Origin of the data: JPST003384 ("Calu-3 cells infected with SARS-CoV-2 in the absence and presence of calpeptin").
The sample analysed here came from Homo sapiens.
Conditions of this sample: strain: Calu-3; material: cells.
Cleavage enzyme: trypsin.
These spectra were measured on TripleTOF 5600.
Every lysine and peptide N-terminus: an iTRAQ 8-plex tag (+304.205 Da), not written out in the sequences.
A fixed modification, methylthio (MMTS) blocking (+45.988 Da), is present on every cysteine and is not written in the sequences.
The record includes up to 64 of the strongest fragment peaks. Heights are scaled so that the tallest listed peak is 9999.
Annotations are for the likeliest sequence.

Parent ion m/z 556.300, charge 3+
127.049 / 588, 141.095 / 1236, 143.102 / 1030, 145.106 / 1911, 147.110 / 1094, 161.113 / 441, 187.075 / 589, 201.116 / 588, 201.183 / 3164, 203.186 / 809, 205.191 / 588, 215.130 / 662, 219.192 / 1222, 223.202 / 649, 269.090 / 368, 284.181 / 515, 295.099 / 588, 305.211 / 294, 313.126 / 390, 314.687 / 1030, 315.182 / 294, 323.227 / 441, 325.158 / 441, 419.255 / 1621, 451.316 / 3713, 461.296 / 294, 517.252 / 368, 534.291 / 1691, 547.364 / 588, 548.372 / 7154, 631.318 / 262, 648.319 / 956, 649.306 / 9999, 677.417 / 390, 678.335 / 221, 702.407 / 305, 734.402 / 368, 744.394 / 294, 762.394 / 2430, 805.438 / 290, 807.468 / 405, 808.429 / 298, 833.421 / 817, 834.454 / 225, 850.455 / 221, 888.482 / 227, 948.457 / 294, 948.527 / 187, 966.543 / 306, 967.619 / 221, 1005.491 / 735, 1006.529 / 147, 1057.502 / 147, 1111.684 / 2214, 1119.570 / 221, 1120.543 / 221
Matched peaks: {"y1 +K": 451.32, "y2 +P": 548.37, "y5 +DGN": 834.45, "b1 +N": 419.26, "b2 +D": 534.29, "b3 +D": 649.31, "b4 +I": 762.39, "b5 +A": 833.42, "b6 +D": 948.46, "b7 +G": 1005.49, "y4-NH3": 702.41, "y6-NH3": 888.48, "b2-NH3": 517.25, "b4-H2O": 744.39, "a4": 734.40, "a5": 805.44, "tag ion": 305.21}
Suggested sequence: NDDIADGNPK (confidence 99%)
PTMs: only the fixed ones
Formula: C56[13C]14H115N19[15N]2O25
Calculated mass: 1665.8783 Da
Share of listed intensity explained: 54%
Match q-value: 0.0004
From protein: Plectin (PLEC, Q15149)
Species: Homo sapiens
Stretches of unproven order: none